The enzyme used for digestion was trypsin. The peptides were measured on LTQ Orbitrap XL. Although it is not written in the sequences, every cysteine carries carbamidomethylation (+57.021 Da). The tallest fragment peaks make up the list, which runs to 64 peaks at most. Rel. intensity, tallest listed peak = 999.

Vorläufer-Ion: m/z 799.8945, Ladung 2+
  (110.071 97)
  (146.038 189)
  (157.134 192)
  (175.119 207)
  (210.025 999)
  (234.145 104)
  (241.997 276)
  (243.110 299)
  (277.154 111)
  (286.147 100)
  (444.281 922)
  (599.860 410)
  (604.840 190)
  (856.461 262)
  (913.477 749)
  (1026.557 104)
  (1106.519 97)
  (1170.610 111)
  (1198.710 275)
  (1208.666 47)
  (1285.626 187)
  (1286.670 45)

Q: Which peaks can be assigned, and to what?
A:
444.281: y4
913.477: y8
243.110: b3
856.461: y7
1285.626: y12
1170.610: y11
234.145: y2
1026.557: y9

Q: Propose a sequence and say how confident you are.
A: AGNADGSIGPWEPLSK (99%)

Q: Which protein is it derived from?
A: DUF1329 domain-containing protein (PP_0766, Q88PT2), residues 46 to 61.

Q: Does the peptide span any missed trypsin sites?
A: No site was missed.